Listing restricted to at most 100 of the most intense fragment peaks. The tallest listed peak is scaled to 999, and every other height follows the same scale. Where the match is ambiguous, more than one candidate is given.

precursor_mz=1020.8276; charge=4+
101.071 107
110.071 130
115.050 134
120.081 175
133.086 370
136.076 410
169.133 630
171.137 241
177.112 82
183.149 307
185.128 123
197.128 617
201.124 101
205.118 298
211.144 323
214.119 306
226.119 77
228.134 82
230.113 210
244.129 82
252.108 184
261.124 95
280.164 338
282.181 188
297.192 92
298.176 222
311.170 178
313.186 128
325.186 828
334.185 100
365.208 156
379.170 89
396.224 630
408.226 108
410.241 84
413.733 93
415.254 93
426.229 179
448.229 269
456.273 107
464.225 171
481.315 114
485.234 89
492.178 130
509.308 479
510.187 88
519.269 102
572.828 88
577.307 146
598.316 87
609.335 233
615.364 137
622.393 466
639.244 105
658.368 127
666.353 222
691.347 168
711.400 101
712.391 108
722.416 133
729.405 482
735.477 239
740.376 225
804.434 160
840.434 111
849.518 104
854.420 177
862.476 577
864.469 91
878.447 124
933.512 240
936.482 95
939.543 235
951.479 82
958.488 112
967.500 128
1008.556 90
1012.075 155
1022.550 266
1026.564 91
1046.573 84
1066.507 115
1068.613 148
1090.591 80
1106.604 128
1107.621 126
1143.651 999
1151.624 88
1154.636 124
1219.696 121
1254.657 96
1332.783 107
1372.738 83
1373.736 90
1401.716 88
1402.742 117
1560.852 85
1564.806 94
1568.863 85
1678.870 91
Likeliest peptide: [Carbamyl]-AVPVQALLLNQELLLNPTHQIYPVTQPLAPVHNPISV [0.90]
Modified residues: carbamylation on the N-terminus
Theoretical neutral mass: 4079.2572 Da
Precursor error: +5.9 ppm
Explained intensity: 48%
Protein's organism: Homo sapiens
Measured neutral mass: 4079.281 Da
Residues whose order the peaks leave open: Q5-A6, L8-N16, P17-Y22, P23-V24, T25-Q26, P27-L28, P30-V31, H32-N33, P34-I35, S36-V37
Fragment matches:
- 101.07: immonium Q
- 110.07: immonium H
- 115.05: b1
- 136.08: immonium Y
- 205.12: y2
- 214.12: b2
- 280.16: internal-PVT-18
- 282.18: internal-PLA
- 298.18: internal-PVT
- 311.17: b3
- 313.19: internal-QAL
- 325.19: internal-PVQ
- 334.19: internal-PVH
- 396.22: internal-PVQA
- 410.24: b4
- 415.25: y4
- 448.23: internal-PVHN
- 464.23: internal-PTHQ
- 485.23: internal-LNQE
- 509.31: internal-PVQAL
- 577.31: internal-PTHQI
- 609.34: b6
- 615.36: internal-PLAPVH
- 622.39: internal-PVQALL
- 658.37: internal-PVHNPI
- 666.35: y6
- 722.42: b7
- 740.38: internal-PTHQIY
- 862.48: y8
- 933.51: y9
- 1046.57: y19-18(2+)
- 1143.65: y11
- 1154.64: y21(2+)
- 1372.74: y13
- 1373.74: y13 M+1
- 1568.86: y15

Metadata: The biological material was derived from Homo sapiens. The sample: material: breast tumour tissue (FFPE) spiked with super-SILAC mix. Fragmentation type: HCD.